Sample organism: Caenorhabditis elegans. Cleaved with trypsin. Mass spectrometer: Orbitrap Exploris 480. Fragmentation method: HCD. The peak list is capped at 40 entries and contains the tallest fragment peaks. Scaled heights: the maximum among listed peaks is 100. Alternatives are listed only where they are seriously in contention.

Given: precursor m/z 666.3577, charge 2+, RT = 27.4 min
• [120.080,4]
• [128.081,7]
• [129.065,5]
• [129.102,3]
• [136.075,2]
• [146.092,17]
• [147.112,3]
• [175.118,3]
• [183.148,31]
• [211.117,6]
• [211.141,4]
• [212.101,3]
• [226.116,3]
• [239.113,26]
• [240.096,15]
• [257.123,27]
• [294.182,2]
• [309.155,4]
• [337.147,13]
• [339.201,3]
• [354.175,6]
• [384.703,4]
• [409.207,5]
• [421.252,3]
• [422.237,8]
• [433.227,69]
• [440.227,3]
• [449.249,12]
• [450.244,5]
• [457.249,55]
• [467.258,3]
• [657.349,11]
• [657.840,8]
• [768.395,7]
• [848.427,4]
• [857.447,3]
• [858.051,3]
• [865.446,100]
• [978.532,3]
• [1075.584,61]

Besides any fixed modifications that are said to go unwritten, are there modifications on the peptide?
No.

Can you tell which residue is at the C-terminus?
Arginine (R).

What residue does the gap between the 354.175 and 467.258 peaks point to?
Here the gap is 113.083, a match for leucine or isoleucine (L/I) with its residue mass of 113.084.

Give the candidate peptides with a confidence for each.
QQPIPPVDPNAR
Conf.: 99%

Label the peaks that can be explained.
175.118: y1
183.148: int PI-CO
211.141: int PI
212.101: int PN
226.116: int QP
239.113: b2-H2O
240.096: b2-NH3
257.123: b2
294.182: int PPV
337.147: b3-NH3
339.201: int QPI
354.175: b3
384.703: y7++
409.207: int PPVD
433.227: y8++
440.227: y4-NH3
449.249: b4-H2O
457.249: y4
467.258: b4
657.349: precursor-H2O++
657.840: precursor-NH3++
768.395: y7
848.427: y8-NH3
857.447: b8-H2O
865.446: y8
978.532: y9
1075.584: y10

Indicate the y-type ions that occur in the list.
y1, y4, y7, y8, y9 and y10.

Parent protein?
Coatomer subunit alpha (copa-1, Q9N4H7), residues 786 to 797.